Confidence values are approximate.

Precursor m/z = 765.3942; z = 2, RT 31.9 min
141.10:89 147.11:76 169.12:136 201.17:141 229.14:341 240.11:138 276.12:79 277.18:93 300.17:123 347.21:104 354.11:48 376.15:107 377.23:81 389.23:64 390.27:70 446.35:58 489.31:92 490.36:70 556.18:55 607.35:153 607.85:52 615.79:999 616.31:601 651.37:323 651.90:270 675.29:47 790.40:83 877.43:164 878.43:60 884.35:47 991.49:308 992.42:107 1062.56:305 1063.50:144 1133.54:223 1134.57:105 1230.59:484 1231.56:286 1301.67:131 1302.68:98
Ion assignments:
ion	m/z
y(1) +K	147.11
y(3) +TV	347.21
y(4) +V	446.35
y(6) +QT	675.29
y(7) +D	790.40
y(8) +S	877.43
y(9) +N	991.49
y(10) +A	1062.56
y(11) +A	1133.54
y(12) +P	1230.59
y(12)^2	615.79
y(13) +A	1301.67
y(13)^2	651.37
b(2) +VE	229.14
b(3) +A	300.17
a(2)	201.17
y(8) 13C	878.43
y(9) 13C	992.42
y(10) 13C	1063.50
y(11) 13C	1134.57
y(12) 13C	1231.56
y(13) 13C	1302.68
Leading candidate: VEAPAANSDQTVTVK
Posterior probability: 0.99
Modifications: none
Chemical formula: C64H108N18O25
Monoisotopic mass: 1528.7733 Da
Intensity explained: 68%
Bonds covered: 11 of 14
Taxon: Homo sapiens
Neutral mass: 1528.774 Da
Order not fixed by the main ion series: V1-E2, Q10-T11, T13-V14

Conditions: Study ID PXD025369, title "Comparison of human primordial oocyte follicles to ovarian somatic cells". Species of origin: Homo sapiens. Sample conditions: clinical group: ovarian surgery patients. The protease used was trypsin. MS instrument: Orbitrap Eclipse | fragmentation: HCD. Low-resolution MS/MS; allow 0.5 m/z on fragment masses.